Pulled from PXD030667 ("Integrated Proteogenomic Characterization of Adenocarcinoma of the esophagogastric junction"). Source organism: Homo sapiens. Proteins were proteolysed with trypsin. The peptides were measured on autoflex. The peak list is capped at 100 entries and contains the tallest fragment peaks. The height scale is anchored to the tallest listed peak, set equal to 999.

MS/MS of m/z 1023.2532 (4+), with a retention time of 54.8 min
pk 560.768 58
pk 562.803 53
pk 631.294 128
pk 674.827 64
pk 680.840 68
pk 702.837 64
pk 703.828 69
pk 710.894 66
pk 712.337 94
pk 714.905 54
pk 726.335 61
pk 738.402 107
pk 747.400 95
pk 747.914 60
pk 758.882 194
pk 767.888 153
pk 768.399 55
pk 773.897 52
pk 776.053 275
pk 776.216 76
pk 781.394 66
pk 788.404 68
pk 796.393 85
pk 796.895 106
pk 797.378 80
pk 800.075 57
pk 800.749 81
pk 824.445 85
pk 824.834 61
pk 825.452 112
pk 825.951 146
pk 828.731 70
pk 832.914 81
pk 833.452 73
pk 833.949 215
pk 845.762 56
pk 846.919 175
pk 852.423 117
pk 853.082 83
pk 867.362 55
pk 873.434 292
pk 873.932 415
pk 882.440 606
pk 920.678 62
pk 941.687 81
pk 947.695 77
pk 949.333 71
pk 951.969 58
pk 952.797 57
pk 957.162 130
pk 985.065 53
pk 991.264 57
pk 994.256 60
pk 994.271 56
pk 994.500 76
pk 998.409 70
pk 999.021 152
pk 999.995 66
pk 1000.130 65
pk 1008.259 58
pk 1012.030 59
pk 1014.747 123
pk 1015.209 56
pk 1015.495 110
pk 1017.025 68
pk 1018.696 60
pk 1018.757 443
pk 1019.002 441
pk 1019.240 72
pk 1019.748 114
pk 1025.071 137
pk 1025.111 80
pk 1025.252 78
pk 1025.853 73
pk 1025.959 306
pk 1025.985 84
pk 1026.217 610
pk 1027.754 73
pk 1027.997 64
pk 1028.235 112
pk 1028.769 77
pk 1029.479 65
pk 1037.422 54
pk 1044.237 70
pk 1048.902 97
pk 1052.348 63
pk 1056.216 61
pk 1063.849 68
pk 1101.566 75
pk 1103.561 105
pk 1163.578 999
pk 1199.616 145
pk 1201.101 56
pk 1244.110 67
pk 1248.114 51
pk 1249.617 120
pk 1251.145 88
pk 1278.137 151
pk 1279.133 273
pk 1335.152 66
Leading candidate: unassigned